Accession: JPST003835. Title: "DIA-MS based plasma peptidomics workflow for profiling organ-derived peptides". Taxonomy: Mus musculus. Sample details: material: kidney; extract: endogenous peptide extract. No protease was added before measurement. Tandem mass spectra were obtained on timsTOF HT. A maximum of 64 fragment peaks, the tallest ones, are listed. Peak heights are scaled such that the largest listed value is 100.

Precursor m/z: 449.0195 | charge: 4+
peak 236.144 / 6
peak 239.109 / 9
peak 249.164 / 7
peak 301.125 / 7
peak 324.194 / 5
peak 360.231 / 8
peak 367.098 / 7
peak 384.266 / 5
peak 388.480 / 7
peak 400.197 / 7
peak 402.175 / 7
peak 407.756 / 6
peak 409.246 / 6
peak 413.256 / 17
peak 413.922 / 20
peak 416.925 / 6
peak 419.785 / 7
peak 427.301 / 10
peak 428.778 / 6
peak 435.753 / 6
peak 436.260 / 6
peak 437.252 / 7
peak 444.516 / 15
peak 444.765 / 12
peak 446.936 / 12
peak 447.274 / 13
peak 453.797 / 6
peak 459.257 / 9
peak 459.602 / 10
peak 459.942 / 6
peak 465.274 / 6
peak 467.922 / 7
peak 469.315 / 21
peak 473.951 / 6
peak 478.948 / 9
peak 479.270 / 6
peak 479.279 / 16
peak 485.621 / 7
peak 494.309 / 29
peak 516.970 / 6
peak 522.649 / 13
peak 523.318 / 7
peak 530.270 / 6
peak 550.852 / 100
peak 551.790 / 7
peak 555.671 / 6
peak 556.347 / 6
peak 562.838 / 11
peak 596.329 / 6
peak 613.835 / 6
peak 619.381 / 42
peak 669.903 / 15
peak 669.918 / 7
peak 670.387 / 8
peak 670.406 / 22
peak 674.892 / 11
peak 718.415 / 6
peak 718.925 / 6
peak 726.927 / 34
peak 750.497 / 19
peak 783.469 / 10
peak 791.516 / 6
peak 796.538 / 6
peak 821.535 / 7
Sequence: QVLNTHYVAPRRILL
Confidence: low, 50%
Runners-up: QVLNTHYVAPRRLLL (low, 50%)
Measured neutral mass: 1792.049 Da
Peak annotations (top candidate): 384.27 y6^2+; 419.79 y7^2+; 469.32 y8^2+; 550.85 y9^2+; 619.38 y10^2+; 413.26 y10^3+; 669.90 y11^2+; 446.94 y11^3+; 726.93 y12^2+; 783.47 y13^2+; 522.65 y13^3+; 555.67 y14^3+; 479.27 b12^3+; 750.50 y6-NH3; 821.54 y7-NH3; 718.42 y12-NH3^2+; 324.19 b3-NH3; 437.25 b4-H2O; 444.52 prec-H2O^4+; 444.77 prec-NH3^4+; 400.20 int. HYV; 402.18 int. THY; 447.27 y11^3+ iso1; 670.41 y11^2+ iso1